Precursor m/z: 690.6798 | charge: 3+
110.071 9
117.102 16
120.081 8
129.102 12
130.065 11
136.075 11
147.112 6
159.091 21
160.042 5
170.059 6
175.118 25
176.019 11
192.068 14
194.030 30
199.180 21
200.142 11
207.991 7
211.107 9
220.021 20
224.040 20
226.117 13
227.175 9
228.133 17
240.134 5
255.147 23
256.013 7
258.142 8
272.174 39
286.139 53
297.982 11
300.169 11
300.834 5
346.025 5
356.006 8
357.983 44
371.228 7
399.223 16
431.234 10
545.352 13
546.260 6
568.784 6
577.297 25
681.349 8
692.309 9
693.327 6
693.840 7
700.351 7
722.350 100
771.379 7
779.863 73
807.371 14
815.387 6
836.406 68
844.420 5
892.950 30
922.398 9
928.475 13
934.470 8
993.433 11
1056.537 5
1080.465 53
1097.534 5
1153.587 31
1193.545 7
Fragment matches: 175.118 (y1 +R), 545.352 (y4 +TIR), 693.840 (y11++), 722.350 (y12++ +G), 779.863 (y13++ +D), 836.406 (y14++ +I), 892.950 (y15++ +L), 286.139 (b3 +GDI), 399.223 (b4 +L), 934.470 (y7-NH3), 1097.534 (y8-NH3), 258.142 (a3), 371.228 (a4), 136.075 (imm Y)
Best match: GDILIDGGNTYYQDTIRR (good)
PTMs: none
Theoretical neutral mass: 2069.0178 Da
Matched intensity: 39%
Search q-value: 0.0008
Order not fixed by the main ion series: G1-I3, G8-D14, T15-R17
Probably co-isolated: VQPQLDLNYYK, 2+, precursor 690.86. Ions: 147.112 (y1), 228.133 (b2), 815.387 (y6), 928.475 (y7), 1056.537 (y8), 1153.587 (y9)

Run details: Protease: trypsin. Instrument for these spectra: Q Exactive HF.